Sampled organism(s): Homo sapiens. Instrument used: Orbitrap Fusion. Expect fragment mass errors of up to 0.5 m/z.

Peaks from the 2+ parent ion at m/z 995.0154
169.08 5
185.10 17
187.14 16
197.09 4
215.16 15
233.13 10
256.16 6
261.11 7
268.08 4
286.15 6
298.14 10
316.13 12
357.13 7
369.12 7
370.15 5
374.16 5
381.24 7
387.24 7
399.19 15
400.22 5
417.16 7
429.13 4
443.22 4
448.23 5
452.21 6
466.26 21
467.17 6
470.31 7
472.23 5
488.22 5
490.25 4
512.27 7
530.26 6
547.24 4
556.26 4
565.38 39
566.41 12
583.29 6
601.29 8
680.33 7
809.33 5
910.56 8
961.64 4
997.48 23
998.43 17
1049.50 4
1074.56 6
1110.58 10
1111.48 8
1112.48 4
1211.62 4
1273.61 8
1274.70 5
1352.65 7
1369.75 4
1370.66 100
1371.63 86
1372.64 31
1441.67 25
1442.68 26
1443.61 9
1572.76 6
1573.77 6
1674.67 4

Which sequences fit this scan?
TLTTMAPYLSTEDVPLAR[+10.0083] 99%

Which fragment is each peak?
y(1) 185.10
y(2) 256.16
y(3) 369.12
y(4) 466.26
y(5) 565.38
y(6) 680.33
y(7) 809.33
y(8) 910.56
y(9) 997.48
y(10) 1110.58
y(11) 1273.61
y(12) 1370.66
y(13) 1441.67
y(14) 1572.76
b(2) 215.16
b(3) 316.13
b(4) 417.16
y(4)-H2O 448.23
y(9)-H2O^2 490.25
y(12)-H2O 1352.65
b(2)-H2O 197.09
b(3)-H2O 298.14
b(4)-H2O 399.19
b(5)-H2O 530.26
b(6)-H2O 601.29
a(2) 187.14
b(4)-H2O isotope 400.22
y(4) isotope 467.17
y(5) isotope 566.41
y(9) isotope 998.43
y(10) isotope 1111.48
y(11) isotope 1274.70
y(12) isotope 1371.63
y(13) isotope 1442.68
y(14) isotope 1573.77